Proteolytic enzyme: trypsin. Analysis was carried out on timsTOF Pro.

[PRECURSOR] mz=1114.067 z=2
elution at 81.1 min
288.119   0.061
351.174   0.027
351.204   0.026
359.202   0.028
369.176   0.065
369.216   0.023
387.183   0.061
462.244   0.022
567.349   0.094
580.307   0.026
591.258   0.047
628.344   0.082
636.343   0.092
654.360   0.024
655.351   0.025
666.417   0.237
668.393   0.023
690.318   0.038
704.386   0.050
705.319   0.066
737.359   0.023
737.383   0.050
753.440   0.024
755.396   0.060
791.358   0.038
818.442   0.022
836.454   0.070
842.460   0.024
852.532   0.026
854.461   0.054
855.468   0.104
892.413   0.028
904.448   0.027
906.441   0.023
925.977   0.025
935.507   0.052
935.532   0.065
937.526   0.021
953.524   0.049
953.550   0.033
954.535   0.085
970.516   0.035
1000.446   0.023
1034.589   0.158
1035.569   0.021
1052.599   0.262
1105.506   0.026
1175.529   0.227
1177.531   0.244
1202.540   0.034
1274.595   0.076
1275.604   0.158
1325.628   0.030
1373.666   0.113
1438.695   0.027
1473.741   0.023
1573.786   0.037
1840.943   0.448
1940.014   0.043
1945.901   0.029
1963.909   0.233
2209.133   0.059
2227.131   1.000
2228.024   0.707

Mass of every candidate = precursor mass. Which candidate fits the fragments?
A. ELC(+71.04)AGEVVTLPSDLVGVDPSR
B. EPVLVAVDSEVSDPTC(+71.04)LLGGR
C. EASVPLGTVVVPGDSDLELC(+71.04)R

EASVPLGTVVVPGDSDLELC(+71.04)R, labeled C. The number of matched b and y ions is 2 for A, 0 for B and 16 for C.

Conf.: 0.99
Matched peaks: y3 at 462.244; y5 at 704.386; y7 at 906.441; y10 at 1175.529; y11 at 1274.595; y12 at 1373.666; y14 at 1573.786; y17 at 1840.943; y18 at 1940.014; y18++ at 970.516; b3 at 288.119; b4 at 387.183; b8 at 755.396; b9 at 854.461; b10 at 953.524; b11 at 1052.599; b4-H2O at 369.176; b7-H2O at 636.343; b8-H2O at 737.383; b9-H2O at 836.454; b10-H2O at 935.507; b11-H2O at 1034.589; prec at 2227.131; internal PLGTVV at 567.349